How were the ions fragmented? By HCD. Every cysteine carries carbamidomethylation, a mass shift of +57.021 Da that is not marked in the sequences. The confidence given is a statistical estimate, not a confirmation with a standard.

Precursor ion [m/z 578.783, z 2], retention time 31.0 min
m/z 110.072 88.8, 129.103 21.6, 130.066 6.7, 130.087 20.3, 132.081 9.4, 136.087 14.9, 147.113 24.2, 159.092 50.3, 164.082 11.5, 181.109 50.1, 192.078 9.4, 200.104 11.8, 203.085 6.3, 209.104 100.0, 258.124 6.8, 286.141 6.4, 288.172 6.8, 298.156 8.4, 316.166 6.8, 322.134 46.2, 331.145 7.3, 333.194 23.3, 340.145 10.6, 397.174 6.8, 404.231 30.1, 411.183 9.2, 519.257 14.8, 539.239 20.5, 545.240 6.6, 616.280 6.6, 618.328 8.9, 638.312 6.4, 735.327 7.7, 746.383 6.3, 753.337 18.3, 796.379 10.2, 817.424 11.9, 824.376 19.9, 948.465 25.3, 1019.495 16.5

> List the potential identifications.
#1 HAMAQVDAWK (99%)

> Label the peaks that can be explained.
209.104 b2 | 110.072 imm. H | 159.092 imm. W | 181.109 a2 | 322.134 b3-H2O | 404.231 y3 | 948.465 y8 | 147.113 y1 | 333.194 y2 | 129.103 y1-H2O | 539.239 b5 | 130.087 y1-NH3 | 824.376 b8 | 753.337 b7 | 1019.495 y9 | 519.257 y4 | 817.424 y7 | 200.104 int AQ | 340.145 b3 | 796.379 a8 | 411.183 b4 | 618.328 y5 | 735.327 b7-H2O | 331.145 int MAQ | 258.124 int AW | 316.166 y2-NH3 | 286.141 int VDA | 638.312 b6 | 746.383 y6 | 203.085 int AM

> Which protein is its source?
Acyl-coenzyme A thioesterase 1 (ACOT1, Q86TX2), residues 391 to 400 (shared; other genes: 1).

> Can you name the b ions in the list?
b2, b3, b4, b5, b6, b7 and b8.